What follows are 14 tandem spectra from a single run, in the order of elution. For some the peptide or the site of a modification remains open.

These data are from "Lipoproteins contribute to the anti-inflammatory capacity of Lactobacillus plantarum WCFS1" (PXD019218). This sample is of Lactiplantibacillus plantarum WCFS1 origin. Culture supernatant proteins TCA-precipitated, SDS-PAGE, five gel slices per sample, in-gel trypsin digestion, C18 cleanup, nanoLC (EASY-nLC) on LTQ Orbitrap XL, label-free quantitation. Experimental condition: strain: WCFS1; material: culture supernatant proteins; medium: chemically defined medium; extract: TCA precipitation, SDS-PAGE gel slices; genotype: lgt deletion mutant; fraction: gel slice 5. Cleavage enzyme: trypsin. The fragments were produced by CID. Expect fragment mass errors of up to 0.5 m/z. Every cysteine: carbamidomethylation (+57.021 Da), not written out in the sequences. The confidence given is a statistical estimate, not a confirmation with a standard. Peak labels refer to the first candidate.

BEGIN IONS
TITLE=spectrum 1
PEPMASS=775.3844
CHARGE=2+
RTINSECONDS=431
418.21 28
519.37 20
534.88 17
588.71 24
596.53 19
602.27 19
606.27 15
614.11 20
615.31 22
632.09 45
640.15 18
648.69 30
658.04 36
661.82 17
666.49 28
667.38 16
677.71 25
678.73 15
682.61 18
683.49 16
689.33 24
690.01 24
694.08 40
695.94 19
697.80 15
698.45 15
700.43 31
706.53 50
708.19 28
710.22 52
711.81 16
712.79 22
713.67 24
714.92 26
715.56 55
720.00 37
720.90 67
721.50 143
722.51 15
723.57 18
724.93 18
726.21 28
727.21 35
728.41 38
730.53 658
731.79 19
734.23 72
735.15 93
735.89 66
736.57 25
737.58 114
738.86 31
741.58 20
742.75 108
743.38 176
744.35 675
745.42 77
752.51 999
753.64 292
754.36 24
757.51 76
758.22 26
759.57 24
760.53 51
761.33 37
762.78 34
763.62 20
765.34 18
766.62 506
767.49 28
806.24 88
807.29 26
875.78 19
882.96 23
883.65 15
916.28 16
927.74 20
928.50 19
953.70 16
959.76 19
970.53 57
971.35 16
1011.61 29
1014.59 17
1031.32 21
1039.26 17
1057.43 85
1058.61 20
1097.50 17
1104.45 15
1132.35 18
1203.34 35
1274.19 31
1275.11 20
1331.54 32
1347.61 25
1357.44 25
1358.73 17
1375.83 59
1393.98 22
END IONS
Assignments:
| m/z | ion |
|---|---|
| 418.21 | y4 |
| 744.35 | y7 |
| 745.42 | y7 isotope |
| 766.62 | parent-H2O++ |
| 806.24 | b8 |
| 807.29 | b8 isotope |
| 970.53 | y9-NH3 |
| 971.35 | y9-NH3 isotope |
| 1031.32 | b10 |
| 1057.43 | y10-NH3 |
| 1058.61 | y10-NH3 isotope |
Best hit: ATS(fo)STSSRPQTAATR, 65% or ATSS(fo)TSSRPQTAATR, 15%
The fragments leave the site open.
Neutral mass: 1548.754 Da

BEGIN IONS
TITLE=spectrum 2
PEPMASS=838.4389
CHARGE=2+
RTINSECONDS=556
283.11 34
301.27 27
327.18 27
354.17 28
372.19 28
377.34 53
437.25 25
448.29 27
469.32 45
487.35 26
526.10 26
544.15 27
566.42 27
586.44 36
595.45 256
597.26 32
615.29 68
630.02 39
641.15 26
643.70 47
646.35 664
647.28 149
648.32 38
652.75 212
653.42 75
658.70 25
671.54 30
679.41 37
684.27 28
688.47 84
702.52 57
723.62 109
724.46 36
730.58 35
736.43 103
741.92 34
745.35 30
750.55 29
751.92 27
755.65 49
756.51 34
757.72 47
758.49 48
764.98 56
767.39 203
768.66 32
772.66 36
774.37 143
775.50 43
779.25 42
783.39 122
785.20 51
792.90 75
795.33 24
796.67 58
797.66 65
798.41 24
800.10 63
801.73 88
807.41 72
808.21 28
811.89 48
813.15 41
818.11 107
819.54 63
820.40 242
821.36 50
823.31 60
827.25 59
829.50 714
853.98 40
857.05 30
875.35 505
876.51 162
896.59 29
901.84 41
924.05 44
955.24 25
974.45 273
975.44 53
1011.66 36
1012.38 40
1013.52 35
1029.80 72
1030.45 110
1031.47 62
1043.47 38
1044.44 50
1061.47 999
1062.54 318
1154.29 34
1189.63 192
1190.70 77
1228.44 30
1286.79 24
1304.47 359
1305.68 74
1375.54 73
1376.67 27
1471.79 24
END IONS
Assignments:
| m/z | ion |
|---|---|
| 283.11 | b4-H2O |
| 354.17 | b5-H2O |
| 372.19 | b5 |
| 448.29 | y4 |
| 595.45 | y11++ |
| 597.26 | b7-H2O |
| 615.29 | b7 |
| 646.35 | y6 |
| 647.28 | y6 isotope |
| 652.75 | y12++ |
| 684.27 | b8-H2O |
| 688.47 | y13++ |
| 767.39 | y15++ |
| 774.37 | y7 |
| 775.50 | y7 isotope |
| 783.39 | b9-H2O |
| 829.50 | parent-H2O++ |
| 875.35 | y8 |
| 876.51 | y8 isotope |
| 974.45 | y9 |
| 975.44 | y9 isotope |
| 1012.38 | b11-H2O |
| 1030.45 | b11 |
| 1031.47 | b11 isotope |
| 1043.47 | y10-H2O |
| 1044.44 | y10-NH3 |
| 1061.47 | y10 |
| 1062.54 | y10 isotope |
| 1189.63 | y11 |
| 1190.70 | y11 isotope |
| 1304.47 | y12 |
Best hit: AASAAN(deam)KSVTQPTATTR, 99%
Share of listed intensity explained: 65%
Neutral mass: 1674.863 Da
Stretches of unproven order: S3-A4, P12-T13, A14-R17

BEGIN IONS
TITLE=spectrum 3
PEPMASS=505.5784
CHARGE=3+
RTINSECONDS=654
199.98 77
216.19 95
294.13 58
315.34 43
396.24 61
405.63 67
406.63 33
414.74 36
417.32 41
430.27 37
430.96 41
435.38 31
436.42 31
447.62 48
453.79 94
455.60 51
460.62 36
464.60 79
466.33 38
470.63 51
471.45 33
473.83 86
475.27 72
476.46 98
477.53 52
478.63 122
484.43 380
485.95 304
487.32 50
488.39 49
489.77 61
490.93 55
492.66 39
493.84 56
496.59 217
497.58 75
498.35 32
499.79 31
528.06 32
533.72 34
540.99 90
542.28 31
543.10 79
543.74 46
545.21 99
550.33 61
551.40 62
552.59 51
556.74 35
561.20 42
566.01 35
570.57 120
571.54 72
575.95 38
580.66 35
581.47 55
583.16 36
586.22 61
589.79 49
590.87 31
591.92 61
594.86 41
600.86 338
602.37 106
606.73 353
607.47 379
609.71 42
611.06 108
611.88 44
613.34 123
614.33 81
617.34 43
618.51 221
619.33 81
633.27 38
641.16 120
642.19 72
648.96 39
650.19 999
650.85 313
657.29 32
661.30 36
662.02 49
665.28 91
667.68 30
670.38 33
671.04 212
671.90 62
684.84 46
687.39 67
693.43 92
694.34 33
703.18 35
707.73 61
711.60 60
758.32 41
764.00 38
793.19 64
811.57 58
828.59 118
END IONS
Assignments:
| m/z | ion |
|---|---|
| 216.19 | b2 |
| 294.13 | y2 |
| 430.27 | b4 |
| 485.95 | y8++ |
| 545.21 | b5 |
| 550.33 | y4 |
| 600.86 | y10++ |
| 602.37 | b11-H2O++ |
| 650.19 | y11++ |
| 665.28 | y5 |
| 687.39 | b7 |
| 828.59 | y6 |
Best hit: SKVDDAAYN(deam)KQM(ox)K, 55% or SKVDDAAYNKQ(deam)M(ox)K, 40%
The fragments leave the site open.
Neutral mass: 1513.713 Da

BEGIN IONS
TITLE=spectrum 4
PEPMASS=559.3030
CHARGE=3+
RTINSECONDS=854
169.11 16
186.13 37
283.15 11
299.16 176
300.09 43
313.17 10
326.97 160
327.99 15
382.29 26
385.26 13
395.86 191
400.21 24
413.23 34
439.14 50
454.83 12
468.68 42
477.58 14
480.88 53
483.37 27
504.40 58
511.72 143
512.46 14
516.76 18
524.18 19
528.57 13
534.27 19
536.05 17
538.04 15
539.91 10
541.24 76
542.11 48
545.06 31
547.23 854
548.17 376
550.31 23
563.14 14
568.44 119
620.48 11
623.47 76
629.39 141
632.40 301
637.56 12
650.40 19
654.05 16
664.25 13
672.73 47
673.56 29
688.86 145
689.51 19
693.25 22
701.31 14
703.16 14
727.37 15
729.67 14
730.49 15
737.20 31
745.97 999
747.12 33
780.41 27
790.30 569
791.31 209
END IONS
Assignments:
| m/z | ion |
|---|---|
| 186.13 | b2 |
| 413.23 | b4 |
| 483.37 | y10++ |
| 511.72 | y11++ |
| 541.24 | b5 |
| 568.44 | y12++ |
| 632.40 | y13++ |
| 688.86 | y14++ |
| 745.97 | y15++ |
Best hit: GQNLQIGGSATKTATTK, 99%
Share of listed intensity explained: 34%
Neutral mass: 1674.887 Da
Stretches of unproven order: G1-Q2, G8-K17

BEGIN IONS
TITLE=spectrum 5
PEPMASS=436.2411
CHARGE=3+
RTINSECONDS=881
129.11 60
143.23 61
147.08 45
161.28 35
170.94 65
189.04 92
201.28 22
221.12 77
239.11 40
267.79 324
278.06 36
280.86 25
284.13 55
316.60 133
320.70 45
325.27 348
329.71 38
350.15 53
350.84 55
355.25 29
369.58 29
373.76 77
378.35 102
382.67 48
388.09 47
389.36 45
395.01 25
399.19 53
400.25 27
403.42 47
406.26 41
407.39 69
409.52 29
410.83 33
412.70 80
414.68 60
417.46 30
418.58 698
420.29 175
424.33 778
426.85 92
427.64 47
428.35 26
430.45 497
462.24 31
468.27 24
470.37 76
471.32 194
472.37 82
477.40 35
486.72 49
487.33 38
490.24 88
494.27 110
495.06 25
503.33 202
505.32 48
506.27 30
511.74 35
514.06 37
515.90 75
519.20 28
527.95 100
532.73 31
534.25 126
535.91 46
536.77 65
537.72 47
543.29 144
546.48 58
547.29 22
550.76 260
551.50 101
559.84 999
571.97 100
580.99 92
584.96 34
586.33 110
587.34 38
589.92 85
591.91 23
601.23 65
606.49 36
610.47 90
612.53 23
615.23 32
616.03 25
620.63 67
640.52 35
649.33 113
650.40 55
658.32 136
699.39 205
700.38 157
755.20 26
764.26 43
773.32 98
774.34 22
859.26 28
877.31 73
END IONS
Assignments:
| m/z | ion |
|---|---|
| 147.08 | y1 |
| 189.04 | b2 |
| 267.79 | y5++ |
| 278.06 | y2 |
| 284.13 | b3-H2O |
| 325.27 | y6++ |
| 378.35 | b7-H2O++ |
| 382.67 | y7++ |
| 406.26 | y3 |
| 430.45 | parent-H2O+++ |
| 494.27 | y9-H2O++ |
| 503.33 | y9++ |
| 534.25 | y5 |
| 543.29 | b5 |
| 550.76 | y10-H2O++ |
| 559.84 | y10++ |
| 571.97 | b11-H2O++ |
| 580.99 | b11++ |
| 610.47 | y11++ |
| 649.33 | y6 |
| 650.40 | y6 isotope |
| 658.32 | b6 |
| 764.26 | y7 |
| 773.32 | b7 |
| 774.34 | b7 isotope |
| 877.31 | y8 |
Best hit: STIKIDN(deam)GAKMK, 99%
Share of listed intensity explained: 43%
Neutral mass: 1305.701 Da
Stretches of unproven order: G8-A9

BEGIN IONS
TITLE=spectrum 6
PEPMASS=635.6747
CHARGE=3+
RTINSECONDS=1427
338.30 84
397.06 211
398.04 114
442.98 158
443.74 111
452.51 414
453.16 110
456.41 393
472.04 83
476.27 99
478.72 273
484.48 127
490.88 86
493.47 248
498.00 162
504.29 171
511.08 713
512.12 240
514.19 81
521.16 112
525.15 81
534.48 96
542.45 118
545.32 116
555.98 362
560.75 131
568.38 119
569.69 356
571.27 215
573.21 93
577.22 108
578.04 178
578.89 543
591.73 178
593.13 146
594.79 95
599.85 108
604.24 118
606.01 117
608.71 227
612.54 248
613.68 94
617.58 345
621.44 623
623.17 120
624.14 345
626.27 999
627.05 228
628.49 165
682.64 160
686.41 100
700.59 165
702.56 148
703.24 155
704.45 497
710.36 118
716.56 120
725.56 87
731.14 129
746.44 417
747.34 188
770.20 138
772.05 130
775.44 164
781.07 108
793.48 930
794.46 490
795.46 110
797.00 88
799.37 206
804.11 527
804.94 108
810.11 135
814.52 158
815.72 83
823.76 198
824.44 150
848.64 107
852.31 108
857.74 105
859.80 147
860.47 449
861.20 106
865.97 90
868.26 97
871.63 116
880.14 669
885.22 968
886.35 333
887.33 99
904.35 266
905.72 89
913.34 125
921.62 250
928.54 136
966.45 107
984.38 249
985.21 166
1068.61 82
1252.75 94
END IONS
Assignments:
| m/z | ion |
|---|---|
| 456.41 | y4 |
| 511.08 | y9++ |
| 542.45 | b5 |
| 626.27 | y11++ |
| 682.64 | y12++ |
| 725.56 | b13++ |
| 746.44 | y13++ |
| 793.48 | y7 |
| 794.46 | y7 isotope |
| 804.11 | y14++ |
| 823.76 | b15++ |
| 860.47 | y15++ |
| 880.14 | b16++ |
| 921.62 | y8 |
| 984.38 | b9 |
| 985.21 | b9 isotope |
Best hit: ANIDKLDDVQAT(fo)HPVIK, 80%
Neutral mass: 1904.002 Da

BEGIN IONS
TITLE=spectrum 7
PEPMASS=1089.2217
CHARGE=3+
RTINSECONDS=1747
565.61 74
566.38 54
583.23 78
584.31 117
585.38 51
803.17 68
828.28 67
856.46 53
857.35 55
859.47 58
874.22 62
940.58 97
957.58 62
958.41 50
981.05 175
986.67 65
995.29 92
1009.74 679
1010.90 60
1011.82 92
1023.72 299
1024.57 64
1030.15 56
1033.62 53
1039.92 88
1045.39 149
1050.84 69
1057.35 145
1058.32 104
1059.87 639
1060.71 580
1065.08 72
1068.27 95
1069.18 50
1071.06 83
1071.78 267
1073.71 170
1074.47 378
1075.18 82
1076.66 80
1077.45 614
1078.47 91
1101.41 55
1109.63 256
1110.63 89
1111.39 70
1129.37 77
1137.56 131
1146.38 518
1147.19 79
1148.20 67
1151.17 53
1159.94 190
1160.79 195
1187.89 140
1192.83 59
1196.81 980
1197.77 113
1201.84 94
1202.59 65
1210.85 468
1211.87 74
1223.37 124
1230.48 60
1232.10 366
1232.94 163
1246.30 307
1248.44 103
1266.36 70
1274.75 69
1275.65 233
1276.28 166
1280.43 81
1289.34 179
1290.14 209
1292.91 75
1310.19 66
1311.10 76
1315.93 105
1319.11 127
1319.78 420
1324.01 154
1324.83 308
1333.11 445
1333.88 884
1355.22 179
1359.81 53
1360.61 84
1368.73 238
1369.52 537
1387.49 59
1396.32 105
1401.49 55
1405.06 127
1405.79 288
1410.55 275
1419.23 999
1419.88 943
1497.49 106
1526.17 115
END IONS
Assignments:
| m/z | ion |
|---|---|
| 583.23 | b7-H2O |
| 584.31 | b7-NH3 |
| 856.46 | b10-H2O |
| 857.35 | b10-NH3 |
| 859.47 | y7 |
| 981.05 | y18++ |
| 1009.74 | y19++ |
| 1045.39 | y9 |
| 1059.87 | y20++ |
| 1076.66 | b12 |
| 1146.38 | y22++ or b25++ |
| 1196.81 | y23++ |
| 1230.48 | b14-H2O |
| 1232.10 | y24++ |
| 1248.44 | b14 |
| 1274.75 | y11 |
| 1275.65 | y25++ |
| 1333.11 | y26++ |
| 1368.73 | y27++ |
| 1419.23 | y28++ |
| 1497.49 | y30++ |
| 1526.17 | y31++ |
Best hit: NTGGVTAS(fo)SATTATGNSTTAVLTKADQQISQQK, 60% or NTGGVTASS(fo)ATTATGNSTTAVLTKADQQISQQK, 20%
The fragments leave the site open.
Neutral mass: 3264.643 Da

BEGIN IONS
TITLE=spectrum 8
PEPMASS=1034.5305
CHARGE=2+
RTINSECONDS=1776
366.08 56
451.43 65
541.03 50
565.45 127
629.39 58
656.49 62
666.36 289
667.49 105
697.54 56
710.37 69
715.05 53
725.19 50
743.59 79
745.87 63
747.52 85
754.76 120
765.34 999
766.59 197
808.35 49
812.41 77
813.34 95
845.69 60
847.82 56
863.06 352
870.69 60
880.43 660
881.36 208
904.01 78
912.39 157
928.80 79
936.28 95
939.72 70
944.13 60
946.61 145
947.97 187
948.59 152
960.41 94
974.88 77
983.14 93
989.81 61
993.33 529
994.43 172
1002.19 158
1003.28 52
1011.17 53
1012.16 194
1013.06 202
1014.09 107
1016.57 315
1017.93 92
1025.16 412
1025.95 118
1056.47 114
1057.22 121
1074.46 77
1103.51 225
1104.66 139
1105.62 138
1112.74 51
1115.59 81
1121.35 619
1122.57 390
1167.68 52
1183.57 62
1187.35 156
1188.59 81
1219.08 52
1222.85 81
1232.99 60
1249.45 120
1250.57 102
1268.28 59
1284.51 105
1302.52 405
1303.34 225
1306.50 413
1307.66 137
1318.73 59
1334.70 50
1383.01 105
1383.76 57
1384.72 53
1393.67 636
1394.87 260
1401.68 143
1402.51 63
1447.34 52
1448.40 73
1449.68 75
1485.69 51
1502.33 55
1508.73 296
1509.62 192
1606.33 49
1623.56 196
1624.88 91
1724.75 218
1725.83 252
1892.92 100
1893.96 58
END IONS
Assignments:
| m/z | ion |
|---|---|
| 541.03 | b6-H2O |
| 565.45 | y4 |
| 666.36 | y5 |
| 667.49 | y5 isotope |
| 697.54 | y12++ |
| 754.76 | y13++ |
| 765.34 | y6 |
| 812.41 | y14++ |
| 863.06 | y15++ |
| 880.43 | y7 |
| 881.36 | y7 isotope |
| 912.39 | y16++ |
| 947.97 | y17++ |
| 993.33 | y8 |
| 994.43 | y8 isotope |
| 1025.16 | parent-H2O++ |
| 1056.47 | b11-H2O |
| 1074.46 | b11 |
| 1103.51 | y9-H2O |
| 1104.66 | y9-H2O isotope |
| 1121.35 | y9 |
| 1187.35 | b12 |
| 1249.45 | y10 |
| 1250.57 | y10 isotope |
| 1284.51 | b13-H2O |
| 1302.52 | b13 |
| 1303.34 | b13 isotope |
| 1306.50 | y11 |
| 1307.66 | y11 isotope |
| 1393.67 | y12 |
| 1394.87 | y12 isotope |
| 1401.68 | b14 |
| 1402.51 | b14 isotope |
| 1485.69 | b15-NH3 |
| 1508.73 | y13 |
| 1509.62 | y13 isotope |
| 1623.56 | y14 |
| 1724.75 | y15 |
| 1725.83 | y15 isotope |
| 1892.92 | b18 |
| 1893.96 | b18 isotope |
Best hit: TAAVTDDSGKQIDVTNYLR selected as M+1, 99%
Share of listed intensity explained: 64%
Neutral mass: 2067.046 Da (M+1 peak)
Stretches of unproven order: T1-A2, N16-L18

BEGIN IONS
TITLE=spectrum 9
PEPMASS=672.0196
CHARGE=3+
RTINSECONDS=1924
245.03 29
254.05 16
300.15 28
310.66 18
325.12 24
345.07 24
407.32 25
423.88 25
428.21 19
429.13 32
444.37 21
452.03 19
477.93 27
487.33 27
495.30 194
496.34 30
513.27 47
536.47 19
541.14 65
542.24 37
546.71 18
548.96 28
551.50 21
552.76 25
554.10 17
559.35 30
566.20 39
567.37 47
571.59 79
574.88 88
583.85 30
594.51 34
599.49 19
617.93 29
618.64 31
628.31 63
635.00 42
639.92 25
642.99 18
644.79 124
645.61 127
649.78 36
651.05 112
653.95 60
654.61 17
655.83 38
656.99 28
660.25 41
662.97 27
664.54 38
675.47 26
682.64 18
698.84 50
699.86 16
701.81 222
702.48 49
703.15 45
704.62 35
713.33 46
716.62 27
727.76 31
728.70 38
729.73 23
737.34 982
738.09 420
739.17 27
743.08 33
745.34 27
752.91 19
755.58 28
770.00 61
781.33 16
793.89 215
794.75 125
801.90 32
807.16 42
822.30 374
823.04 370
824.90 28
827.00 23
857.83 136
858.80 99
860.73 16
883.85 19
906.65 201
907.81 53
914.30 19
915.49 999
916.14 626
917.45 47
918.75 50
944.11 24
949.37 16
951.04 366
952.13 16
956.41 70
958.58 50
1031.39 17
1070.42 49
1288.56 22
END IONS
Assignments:
| m/z | ion |
|---|---|
| 300.15 | b3 |
| 644.79 | y11++ |
| 701.81 | y12++ |
| 737.34 | y13++ |
| 745.34 | y6 |
| 793.89 | y14++ |
| 822.30 | y15++ |
| 857.83 | y16++ |
| 906.65 | y17-H2O++ |
| 915.49 | y17++ |
| 951.04 | y18++ |
| 1070.42 | y9 |
| 1288.56 | y11 |
Best hit: IAS(fo)AGIANFAPLDEQNAKR, 90%
Share of listed intensity explained: 45%
Neutral mass: 2013.037 Da
Stretches of unproven order: F9-A10, P11-D13, E14-R19

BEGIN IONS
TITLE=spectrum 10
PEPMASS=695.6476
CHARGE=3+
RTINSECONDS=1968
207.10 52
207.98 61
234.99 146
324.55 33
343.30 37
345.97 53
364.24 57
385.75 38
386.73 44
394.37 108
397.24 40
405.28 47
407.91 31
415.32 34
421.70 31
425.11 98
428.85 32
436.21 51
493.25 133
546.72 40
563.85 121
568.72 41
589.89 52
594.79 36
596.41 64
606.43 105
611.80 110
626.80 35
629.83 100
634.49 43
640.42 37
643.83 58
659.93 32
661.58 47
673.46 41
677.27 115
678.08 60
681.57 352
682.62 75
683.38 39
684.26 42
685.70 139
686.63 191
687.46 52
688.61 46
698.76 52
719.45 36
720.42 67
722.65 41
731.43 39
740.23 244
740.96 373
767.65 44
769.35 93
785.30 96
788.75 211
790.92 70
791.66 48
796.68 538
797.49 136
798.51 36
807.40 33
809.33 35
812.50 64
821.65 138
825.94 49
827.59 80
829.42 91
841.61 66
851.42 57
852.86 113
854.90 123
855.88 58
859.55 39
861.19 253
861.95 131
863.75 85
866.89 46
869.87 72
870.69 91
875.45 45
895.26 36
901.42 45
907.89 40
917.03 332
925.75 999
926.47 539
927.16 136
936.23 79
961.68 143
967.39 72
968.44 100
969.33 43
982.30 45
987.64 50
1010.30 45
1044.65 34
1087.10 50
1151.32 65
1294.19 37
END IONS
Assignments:
| m/z | ion |
|---|---|
| 234.99 | b2 |
| 364.24 | b3 |
| 394.37 | y7++ |
| 493.25 | b4 |
| 606.43 | b5 |
| 673.46 | y6 |
| 740.23 | y12++ |
| 769.35 | y7-H2O |
| 796.68 | y13++ |
| 825.94 | b13++ |
| 917.03 | y15-H2O++ |
| 925.75 | y15++ |
| 961.68 | y16++ |
Best hit: YAEELVEN(deam)YWNTHSNSK, 80% or YAEELVENYWN(deam)THSNSK, 10%
The fragments leave the site open.
Neutral mass: 2083.921 Da

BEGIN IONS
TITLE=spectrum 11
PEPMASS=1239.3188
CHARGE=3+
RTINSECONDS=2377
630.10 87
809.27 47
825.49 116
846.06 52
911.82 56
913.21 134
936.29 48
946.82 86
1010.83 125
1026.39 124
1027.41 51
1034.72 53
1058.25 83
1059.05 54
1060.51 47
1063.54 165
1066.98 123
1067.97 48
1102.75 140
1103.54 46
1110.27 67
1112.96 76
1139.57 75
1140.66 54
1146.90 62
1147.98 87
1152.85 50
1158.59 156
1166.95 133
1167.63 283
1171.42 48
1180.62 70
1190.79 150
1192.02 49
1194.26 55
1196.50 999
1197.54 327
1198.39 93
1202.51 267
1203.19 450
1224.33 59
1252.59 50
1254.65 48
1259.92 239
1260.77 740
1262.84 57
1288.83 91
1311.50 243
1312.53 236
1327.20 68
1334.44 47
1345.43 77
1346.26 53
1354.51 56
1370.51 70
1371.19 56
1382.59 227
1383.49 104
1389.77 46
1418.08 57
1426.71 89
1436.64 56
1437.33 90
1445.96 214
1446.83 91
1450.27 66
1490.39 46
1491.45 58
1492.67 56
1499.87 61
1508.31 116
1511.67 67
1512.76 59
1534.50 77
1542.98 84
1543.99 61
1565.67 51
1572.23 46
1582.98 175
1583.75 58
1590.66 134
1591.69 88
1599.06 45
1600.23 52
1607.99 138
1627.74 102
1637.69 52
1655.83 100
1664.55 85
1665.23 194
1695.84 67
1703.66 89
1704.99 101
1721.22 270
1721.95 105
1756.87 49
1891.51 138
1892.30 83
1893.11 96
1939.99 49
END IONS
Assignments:
| m/z | ion |
|---|---|
| 630.10 | b6 |
| 825.49 | y8 |
| 913.21 | y18++ |
| 946.82 | b17++ |
| 1010.83 | b18++ or y20-H2O++ |
| 1063.54 | y21++ or b10 |
| 1066.98 | b19++ |
| 1102.75 | b20++ |
| 1112.96 | y22++ |
| 1147.98 | b32+++ |
| 1166.95 | b21++ |
| 1180.62 | y12-NH3 |
| 1190.79 | b34+++ or y33-H2O+++ |
| 1196.50 | y33+++ |
| 1202.51 | b22++ |
| 1259.92 | b23++ |
| 1288.83 | b24++ |
| 1327.20 | y25++ |
| 1354.51 | b12 |
| 1426.71 | y27++ |
| 1437.33 | b27-H2O++ |
| 1445.96 | b27++ |
| 1491.45 | b13 |
| 1508.31 | y28++ |
| 1565.67 | y16-H2O |
| 1590.66 | b14 |
| 1591.69 | b14 isotope |
| 1607.99 | b30++ |
| 1627.74 | y30-H2O++ |
| 1655.83 | b31-H2O++ |
| 1665.23 | b31++ |
| 1721.22 | b32++ |
| 1756.87 | b33++ |
| 1939.99 | y19 |
Best hit: AGDTVWAYAQKYHVSVDKIAEAN(deam)GLSN(deam)PNLIIAGK, 75% or AGDTVWAYAQKYHVSVDKIAEAN(deam)GLSNPN(deam)LIIAGK, 15%
The fragments leave the site open.
Neutral mass: 3714.935 Da

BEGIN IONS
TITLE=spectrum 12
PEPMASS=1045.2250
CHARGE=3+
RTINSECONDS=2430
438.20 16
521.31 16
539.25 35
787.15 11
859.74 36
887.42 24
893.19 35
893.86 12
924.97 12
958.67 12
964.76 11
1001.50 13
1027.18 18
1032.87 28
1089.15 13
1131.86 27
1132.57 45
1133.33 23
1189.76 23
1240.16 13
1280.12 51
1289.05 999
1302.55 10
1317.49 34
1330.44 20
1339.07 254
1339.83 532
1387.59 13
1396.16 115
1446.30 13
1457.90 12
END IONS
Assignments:
| m/z | ion |
|---|---|
| 539.25 | b6-H2O |
| 859.74 | y24+++ |
| 893.19 | y25+++ |
| 1132.57 | y21++ |
| 1189.76 | y22++ |
| 1289.05 | y24++ |
| 1330.44 | y25-H2O++ |
| 1339.07 | y25++ |
| 1396.16 | y26++ |
Best hit: LGATITPTDSFQQSIDLVSQGRVAGTINSR selected as M+1, 60% or LGATITPTDSFQQSIDLVSQGRVAGTIN(deam)SR, 10% or LGATITPTDSFQQ(deam)SIDLVSQGRVAGTINSR, 5% or LGATITPTDSFQQSIDLVSQ(deam)GRVAGTINSR, 5%
Neutral mass: 3132.653 Da (M+1 peak)

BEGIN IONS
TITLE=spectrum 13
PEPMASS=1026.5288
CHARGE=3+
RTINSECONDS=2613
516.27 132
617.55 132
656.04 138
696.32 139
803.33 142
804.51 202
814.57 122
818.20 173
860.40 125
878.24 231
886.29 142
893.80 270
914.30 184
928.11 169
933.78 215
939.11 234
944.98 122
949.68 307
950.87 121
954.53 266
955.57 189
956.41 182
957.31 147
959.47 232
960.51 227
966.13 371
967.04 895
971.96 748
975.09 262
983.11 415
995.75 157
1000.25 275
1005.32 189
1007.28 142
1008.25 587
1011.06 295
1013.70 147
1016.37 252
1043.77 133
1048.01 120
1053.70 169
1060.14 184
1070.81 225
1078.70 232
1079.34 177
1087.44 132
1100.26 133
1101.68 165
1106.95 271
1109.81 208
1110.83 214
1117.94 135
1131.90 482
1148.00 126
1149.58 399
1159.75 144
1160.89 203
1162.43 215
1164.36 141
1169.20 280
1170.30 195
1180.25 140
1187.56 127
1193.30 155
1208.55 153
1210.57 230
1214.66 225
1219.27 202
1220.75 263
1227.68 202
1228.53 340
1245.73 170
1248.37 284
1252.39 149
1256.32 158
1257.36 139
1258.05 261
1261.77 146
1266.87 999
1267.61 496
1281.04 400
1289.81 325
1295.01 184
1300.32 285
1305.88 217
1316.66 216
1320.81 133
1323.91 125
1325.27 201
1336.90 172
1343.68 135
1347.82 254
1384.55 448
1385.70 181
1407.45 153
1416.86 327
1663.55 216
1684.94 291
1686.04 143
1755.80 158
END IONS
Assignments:
| m/z | ion |
|---|---|
| 516.27 | y5 |
| 617.55 | y6 |
| 1070.81 | b11 |
| 1078.70 | y10 |
| 1100.26 | b22++ |
| 1281.04 | b25++ |
| 1289.81 | y25++ |
| 1320.81 | y12 |
| 1325.27 | y26++ |
| 1416.86 | b28++ |
| 1684.94 | b17 |
| 1686.04 | b17 isotope |
| 1755.80 | b18 |
Best hit: LVTIAGPFDGVVGEDDVANQNSFLTSGQPK selected as M+2, 50%
Neutral mass: 3076.565 Da (M+2 peak)

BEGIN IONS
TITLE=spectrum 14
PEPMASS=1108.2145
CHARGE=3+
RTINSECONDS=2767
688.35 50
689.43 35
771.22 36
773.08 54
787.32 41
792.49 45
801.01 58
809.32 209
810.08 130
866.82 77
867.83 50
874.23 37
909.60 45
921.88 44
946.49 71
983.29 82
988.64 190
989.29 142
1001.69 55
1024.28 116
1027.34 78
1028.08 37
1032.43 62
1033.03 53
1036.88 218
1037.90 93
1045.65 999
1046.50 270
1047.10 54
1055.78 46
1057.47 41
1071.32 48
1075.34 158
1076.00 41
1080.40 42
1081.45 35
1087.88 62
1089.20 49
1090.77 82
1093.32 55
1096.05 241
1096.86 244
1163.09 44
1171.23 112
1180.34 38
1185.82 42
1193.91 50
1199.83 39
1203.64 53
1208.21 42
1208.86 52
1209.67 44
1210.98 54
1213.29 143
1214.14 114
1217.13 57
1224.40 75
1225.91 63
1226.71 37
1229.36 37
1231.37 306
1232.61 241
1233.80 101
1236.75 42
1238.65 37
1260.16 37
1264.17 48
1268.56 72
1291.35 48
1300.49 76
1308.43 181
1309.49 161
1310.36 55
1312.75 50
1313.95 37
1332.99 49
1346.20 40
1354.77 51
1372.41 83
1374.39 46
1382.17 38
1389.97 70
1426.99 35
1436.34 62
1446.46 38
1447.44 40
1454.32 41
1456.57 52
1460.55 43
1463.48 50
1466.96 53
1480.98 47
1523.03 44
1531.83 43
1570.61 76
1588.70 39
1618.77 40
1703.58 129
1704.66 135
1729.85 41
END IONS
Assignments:
| m/z | ion |
|---|---|
| 809.32 | y15++ |
| 946.49 | y10 |
| 988.64 | y26+++ or y18-NH3++ |
| 1036.88 | y19-NH3++ or y19-H2O++ |
| 1045.65 | y19++ |
| 1075.34 | y11 |
| 1213.29 | b10-H2O |
| 1214.14 | b10-H2O isotope |
| 1231.37 | b10 |
| 1308.43 | y23++ |
| 1588.70 | b13 |
| 1703.58 | b14 |
| 1704.66 | b14 isotope |
Best hit: ELDANYFQHIPFLDNWNKENNGSLVSAGK selected as M+2, 45% or ELDANYFQHIPFLDNWN(deam)KENNGSLVSAGK selected as M+1, 25% or ELDANYFQHIPFLDN(deam)WNKENNGSLVSAGK selected as M+1, 15%
Deamidation and a 13C precursor both add about 1 Da.
Neutral mass: 3321.622 Da (M+2 peak)